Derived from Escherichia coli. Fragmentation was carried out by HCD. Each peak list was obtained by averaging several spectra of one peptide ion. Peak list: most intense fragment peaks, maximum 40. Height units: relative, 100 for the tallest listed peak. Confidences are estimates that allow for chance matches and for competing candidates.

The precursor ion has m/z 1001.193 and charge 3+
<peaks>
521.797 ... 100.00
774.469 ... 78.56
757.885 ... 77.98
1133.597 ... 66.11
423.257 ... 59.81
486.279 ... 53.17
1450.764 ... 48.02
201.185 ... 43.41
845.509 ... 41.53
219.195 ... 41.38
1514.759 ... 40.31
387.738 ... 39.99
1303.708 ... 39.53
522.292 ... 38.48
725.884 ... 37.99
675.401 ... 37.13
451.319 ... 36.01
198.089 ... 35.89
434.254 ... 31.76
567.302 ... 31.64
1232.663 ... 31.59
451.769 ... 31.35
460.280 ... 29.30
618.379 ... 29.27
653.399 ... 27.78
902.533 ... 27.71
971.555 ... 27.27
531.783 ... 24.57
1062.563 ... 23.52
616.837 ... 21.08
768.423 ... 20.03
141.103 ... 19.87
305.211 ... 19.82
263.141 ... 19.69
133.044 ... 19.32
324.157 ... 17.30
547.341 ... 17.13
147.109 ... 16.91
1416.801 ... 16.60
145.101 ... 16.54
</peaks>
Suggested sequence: (itraq8)-ELAGVAGC(cam)AVAIAPPEM(ox)YIDMAK(itraq8) 0.99
Modified residues: an iTRAQ 8-plex tag on the N-terminus, carbamidomethylation on C8, oxidation on M17 and an iTRAQ 8-plex tag on K23 | Theoretical neutral mass: 3000.5584 Da | Intensity explained: 55% | Bonds covered: 16 of 22 | Protein match: Triosephosphate isomerase (tpiA, P0A858)
Explained peaks:
<peaks>
521.797 ... 100.00 <?>
774.469 ... 78.56 <b5>
757.885 ... 77.98 <y10^2>
1133.597 ... 66.11 <b9>
423.257 ... 59.81 <?>
486.279 ... 53.17 <?>
1450.764 ... 48.02 <y10-CH4SO>
201.185 ... 43.41 <?>
845.509 ... 41.53 <b6>
219.195 ... 41.38 <?>
1514.759 ... 40.31 <y10>
387.738 ... 39.99 <?>
1303.708 ... 39.53 <b11>
522.292 ... 38.48 <?>
725.884 ... 37.99 <y10-CH4SO^2>
675.401 ... 37.13 <b4>
451.319 ... 36.01 <y1>
198.089 ... 35.89 <?>
434.254 ... 31.76 <b1>
567.302 ... 31.64 <?>
1232.663 ... 31.59 <b10>
451.769 ... 31.35 <?>
460.280 ... 29.30 <?>
618.379 ... 29.27 <b3>
653.399 ... 27.78 <y3>
902.533 ... 27.71 <b7>
971.555 ... 27.27 <?>
531.783 ... 24.57 <?>
1062.563 ... 23.52 <b8>
616.837 ... 21.08 <?>
768.423 ... 20.03 <y4>
141.103 ... 19.87 <?>
305.211 ... 19.82 <tag ion>
263.141 ... 19.69 <?>
133.044 ... 19.32 <imm. C(cam)>
324.157 ... 17.30 <int. PPE>
547.341 ... 17.13 <b2>
147.109 ... 16.91 <?>
1416.801 ... 16.60 <b12>
145.101 ... 16.54 <?>
</peaks>